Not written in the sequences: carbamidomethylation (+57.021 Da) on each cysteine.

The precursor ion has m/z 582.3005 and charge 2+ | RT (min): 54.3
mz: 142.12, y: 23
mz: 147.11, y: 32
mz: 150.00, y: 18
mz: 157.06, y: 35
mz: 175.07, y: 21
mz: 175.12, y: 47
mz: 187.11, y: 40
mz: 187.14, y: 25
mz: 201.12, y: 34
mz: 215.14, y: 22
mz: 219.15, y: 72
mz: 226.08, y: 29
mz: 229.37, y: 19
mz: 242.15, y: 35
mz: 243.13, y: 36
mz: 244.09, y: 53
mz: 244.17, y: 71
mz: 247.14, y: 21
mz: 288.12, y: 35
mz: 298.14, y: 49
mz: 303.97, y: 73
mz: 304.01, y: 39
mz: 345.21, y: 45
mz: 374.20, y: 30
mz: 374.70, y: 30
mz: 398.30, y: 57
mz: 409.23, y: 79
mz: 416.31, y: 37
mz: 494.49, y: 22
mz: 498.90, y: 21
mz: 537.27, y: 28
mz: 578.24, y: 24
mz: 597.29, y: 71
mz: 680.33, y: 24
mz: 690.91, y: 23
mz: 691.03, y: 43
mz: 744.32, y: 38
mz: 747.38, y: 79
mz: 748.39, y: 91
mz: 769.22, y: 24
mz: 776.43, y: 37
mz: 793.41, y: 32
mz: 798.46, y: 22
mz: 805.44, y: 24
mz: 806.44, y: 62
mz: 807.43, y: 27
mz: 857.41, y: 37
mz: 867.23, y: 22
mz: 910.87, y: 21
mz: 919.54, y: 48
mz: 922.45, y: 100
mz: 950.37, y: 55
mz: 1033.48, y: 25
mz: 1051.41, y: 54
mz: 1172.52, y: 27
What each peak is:
- y1 +K, 147.11
- y2 +P, 244.17
- y3 +T, 345.21
- y7, 807.43
- y8 +D, 922.45
- b2 +LQ, 242.15
- y9-NH3, 1033.48
Suggested sequence: LQDDSFLTPK [near certain]
Modified residues: none
Formula: C52H82N12O18
Matched intensity: 15%
Bond coverage: 5 of 9
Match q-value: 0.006
Protein: Small ribosomal subunit protein mS39 (ptcd3, Q32LU7)
Protein's organism: Danio rerio
Observed mass: 1162.586 Da
Order not fixed by the main ion series: L1-Q2, D4-L7

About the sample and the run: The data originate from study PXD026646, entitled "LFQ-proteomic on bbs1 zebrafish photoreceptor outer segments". The sample material stems from Danio rerio. Outer segments isolated from dissected retinae, sucrose gradient enrichment, iST kit digestion (trypsin), iRT spike-in; nanoLC C18 (M-Class) on Q Exactive HF-X, DDA top20 HCD, label-free quantification. Sample conditions: material: photoreceptor outer segments (retina); genotype: bbs1 knockout; time: adult, 5 months; extract: sucrose gradient enriched outer segments. Digestion enzyme: trypsin. Tandem mass spectra were obtained by HCD.